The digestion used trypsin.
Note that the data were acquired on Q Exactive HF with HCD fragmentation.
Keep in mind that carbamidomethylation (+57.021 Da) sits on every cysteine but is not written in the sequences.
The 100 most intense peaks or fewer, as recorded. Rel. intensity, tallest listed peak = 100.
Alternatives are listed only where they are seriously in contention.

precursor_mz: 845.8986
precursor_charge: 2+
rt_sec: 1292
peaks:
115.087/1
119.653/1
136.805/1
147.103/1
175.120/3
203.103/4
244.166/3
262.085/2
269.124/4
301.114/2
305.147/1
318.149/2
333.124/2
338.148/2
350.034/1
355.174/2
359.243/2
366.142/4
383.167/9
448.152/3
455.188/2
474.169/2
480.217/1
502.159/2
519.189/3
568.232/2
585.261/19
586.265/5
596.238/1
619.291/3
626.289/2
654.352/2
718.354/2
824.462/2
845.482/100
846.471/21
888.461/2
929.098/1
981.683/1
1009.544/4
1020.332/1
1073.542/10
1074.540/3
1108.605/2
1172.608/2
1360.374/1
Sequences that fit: {"DANM(ox)AVGGAGIVGGM(ox)NPK": "90%"}
Modifications: oxidation on M4 and oxidation on M15 | Backbone bonds with an ion: 8 of 17 | Observed mass: 1689.783 Da | Order not shown by the fragments: D1-N3, G7-A9, G10-I11, G13-N16, P17-K18
Peak labels:
mz,ion
1073.542,y12
1009.544,y12-CH4SO
244.166,y2
448.152,b4
1074.540,y12 iso1
519.189,b5
619.291,y6
1108.605,y13-CH4SO
1172.608,y13
718.354,y7
888.461,y9
502.159,b5-NH3
262.085,int. GGM(ox)
301.114,b3
824.462,y9-CH4SO
333.124,int. ANM(ox)
318.149,int. M(ox)AV
455.188,b5-CH4SO